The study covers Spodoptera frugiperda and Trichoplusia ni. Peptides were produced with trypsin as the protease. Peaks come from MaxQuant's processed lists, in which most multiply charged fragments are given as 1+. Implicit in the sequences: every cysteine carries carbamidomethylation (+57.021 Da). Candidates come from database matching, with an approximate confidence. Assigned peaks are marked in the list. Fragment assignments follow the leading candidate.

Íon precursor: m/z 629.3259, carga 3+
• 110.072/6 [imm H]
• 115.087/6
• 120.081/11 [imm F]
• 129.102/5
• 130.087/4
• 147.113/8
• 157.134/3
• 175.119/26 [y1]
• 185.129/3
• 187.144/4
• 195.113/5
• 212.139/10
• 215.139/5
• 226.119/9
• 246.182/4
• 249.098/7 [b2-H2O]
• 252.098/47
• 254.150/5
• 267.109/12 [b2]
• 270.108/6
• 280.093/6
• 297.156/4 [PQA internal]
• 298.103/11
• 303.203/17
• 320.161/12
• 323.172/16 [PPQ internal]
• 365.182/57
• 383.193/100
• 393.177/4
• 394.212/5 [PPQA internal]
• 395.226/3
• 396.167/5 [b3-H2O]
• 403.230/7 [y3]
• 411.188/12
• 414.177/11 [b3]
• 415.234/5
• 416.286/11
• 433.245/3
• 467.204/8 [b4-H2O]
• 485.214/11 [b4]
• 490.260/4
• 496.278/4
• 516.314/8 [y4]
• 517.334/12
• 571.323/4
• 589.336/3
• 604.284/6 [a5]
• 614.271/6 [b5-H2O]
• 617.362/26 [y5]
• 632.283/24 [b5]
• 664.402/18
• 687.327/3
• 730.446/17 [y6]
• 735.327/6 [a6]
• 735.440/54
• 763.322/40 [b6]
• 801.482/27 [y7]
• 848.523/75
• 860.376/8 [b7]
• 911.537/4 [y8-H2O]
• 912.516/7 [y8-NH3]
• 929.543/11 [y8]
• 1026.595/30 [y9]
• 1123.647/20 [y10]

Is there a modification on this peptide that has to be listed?
The answer is no.

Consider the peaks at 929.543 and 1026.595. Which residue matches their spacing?
The difference is 97.052, which corresponds to proline (P), residue mass 97.053.

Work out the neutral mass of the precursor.
The value is 1884.956 Da, the product of (m/z − 1.00728) and 3.

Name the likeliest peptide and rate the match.
EHFAFMPPQALTLLDR 99%

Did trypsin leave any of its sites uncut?
No, none.

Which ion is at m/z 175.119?
The ion y1 gives the peak at m/z 175.119; it corresponds to the last residue (R), charge 1+.

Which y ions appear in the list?
y1, y3, y4, y5, y6, y7, y8, y9 and y10.

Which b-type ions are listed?
b2, b3, b4, b5, b6 and b7.